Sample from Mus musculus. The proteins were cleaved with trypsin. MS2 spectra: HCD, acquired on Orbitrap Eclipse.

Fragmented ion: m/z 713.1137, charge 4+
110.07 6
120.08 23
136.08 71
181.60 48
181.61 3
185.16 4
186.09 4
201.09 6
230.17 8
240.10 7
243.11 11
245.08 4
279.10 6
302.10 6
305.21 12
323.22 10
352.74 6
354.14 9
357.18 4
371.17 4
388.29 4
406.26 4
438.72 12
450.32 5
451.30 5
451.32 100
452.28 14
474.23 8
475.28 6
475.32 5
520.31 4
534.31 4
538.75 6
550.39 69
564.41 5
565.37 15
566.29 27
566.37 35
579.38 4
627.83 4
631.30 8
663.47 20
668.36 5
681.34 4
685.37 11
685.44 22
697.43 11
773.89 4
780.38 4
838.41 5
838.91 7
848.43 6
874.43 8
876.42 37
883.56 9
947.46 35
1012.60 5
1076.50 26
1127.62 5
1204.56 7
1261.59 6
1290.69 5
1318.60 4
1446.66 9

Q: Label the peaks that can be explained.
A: {"y(1) +K[+304.2071]": 451.32, "y(2) +V": 550.39, "y(3) +L": 663.47, "y(5) +GY": 883.56, "y(6) +E": 1012.60, "y(7) +D": 1127.62, "y(8) +Y": 1290.69, "b(1) +[+304.2071]-T": 406.26, "b(2) +C[+57.0215]": 566.29, "b(4) +FY": 876.42, "b(5) +A": 947.46, "b(6) +E": 1076.50, "b(7) +Q": 1204.56, "b(8) +G": 1261.59, "b(9) +G": 1318.60, "b(10) +Q": 1446.66, "a(3)": 685.37, "a(4)": 848.43, "int. QG": 186.09, "int. AE": 201.09, "int. QGG": 243.11, "int. DE": 245.08, "int. YD": 279.10, "int. DEG": 302.10, "int. QGGQ": 371.17, "imm. F": 120.08, "imm. Y": 136.08, "whole tag": 305.21}

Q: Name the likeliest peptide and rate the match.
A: [+304.2071]-TC[+57.0215]FYAEQGGQIYDEGYLVK[+304.2071] [confident, 99%]

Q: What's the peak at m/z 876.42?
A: What appears at m/z 876.42 is b(4), namely the first 4 residues (TCFY), charge 1+.

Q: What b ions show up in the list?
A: b1, b2, b4, b5, b6, b7, b8, b9 and b10.

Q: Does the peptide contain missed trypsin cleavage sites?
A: Missed sites: 0.